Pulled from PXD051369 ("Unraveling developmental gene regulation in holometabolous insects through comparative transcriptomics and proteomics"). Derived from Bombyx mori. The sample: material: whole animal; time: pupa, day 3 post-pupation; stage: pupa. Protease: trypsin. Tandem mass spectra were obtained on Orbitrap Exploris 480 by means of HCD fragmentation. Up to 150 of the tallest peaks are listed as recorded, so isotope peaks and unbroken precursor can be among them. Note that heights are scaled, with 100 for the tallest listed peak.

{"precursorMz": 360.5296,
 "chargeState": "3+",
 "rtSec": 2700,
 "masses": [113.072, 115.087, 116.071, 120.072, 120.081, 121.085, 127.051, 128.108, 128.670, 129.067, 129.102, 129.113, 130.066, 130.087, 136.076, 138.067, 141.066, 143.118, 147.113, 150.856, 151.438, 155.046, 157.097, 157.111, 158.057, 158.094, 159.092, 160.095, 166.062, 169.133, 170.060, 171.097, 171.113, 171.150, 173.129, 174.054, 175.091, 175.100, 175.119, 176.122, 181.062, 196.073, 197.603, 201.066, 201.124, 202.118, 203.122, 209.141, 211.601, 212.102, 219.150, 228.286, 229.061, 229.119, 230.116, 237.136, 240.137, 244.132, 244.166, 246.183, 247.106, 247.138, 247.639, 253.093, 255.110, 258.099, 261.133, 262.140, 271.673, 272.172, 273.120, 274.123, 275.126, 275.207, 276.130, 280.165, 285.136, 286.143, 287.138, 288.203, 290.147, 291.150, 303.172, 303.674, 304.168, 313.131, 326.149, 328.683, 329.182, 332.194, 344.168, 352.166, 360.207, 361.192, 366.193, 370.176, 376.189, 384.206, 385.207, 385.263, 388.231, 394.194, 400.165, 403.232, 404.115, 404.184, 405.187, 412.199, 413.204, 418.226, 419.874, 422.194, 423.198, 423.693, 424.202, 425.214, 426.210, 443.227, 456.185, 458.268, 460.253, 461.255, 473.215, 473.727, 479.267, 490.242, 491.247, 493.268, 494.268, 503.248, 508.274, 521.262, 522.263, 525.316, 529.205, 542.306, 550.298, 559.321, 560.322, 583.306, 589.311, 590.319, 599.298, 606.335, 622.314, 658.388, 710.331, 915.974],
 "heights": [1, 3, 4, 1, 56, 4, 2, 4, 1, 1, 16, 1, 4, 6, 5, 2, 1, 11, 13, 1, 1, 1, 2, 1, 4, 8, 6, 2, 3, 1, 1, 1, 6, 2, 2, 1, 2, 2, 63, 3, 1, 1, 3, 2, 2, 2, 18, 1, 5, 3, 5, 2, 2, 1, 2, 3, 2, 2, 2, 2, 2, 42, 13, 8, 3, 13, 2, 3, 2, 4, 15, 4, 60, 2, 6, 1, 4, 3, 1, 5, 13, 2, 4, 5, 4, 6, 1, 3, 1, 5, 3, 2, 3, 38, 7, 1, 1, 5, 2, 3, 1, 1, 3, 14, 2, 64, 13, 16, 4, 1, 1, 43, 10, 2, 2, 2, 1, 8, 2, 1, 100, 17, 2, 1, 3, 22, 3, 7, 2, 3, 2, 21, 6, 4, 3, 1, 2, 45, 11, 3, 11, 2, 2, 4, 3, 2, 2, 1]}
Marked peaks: 120.081 is F immonium, 121.085 is F immonium isotope, 129.102 is int(VG-CO), 129.113 is R immonium, 138.067 is b2^2, 143.118 is int(GL-CO), 157.097 is int(VG), 158.094 is y1-NH3, 171.113 is int(GL), 175.119 is y1, 176.122 is y1 isotope, 201.124 is int(LD-CO), 202.118 is y3^2, 211.601 is b3^2, 212.102 is b3^2 isotope, 229.119 is int(LD), 261.133 is b4^2, 273.120 is y2-NH3, 274.123 is y2-NH3 isotope, 275.126 is b2, 276.130 is b2 isotope, 280.165 is y5^2, 285.136 is int(HF), 286.143 is int(GLD), 290.147 is y2, 291.150 is y2 isotope, 384.206 is int(HFV), 385.207 is int(VGLD), 394.194 is a3, 403.232 is y3, 404.184 is b3-H2O, 405.187 is b3-H2O isotope, 422.194 is b3, 423.198 is b3 isotope, 424.202 is b3 2nd isotope, 443.227 is y4-NH3, 460.253 is y4, 461.255 is y4 isotope, 493.268 is a4, 494.268 is a4 isotope, 503.248 is b4-H2O, 521.262 is b4, 522.263 is b4 isotope, 559.321 is y5, 560.322 is y5 isotope, 658.388 is y6
Top hit: HHFVVGLDR
Reliability: almost certain, 99%
Theoretical neutral mass: 1078.5672 Da; Mass error: -0.2 ppm; Explained intensity: 61%; Cleavages seen: 7 of 8; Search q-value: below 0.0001; Protein: Regucalcin (101745537, A0A8R2AL58); Species: Bombyx mori; Precursor neutral mass: 1078.567 Da; Order taken from the database: none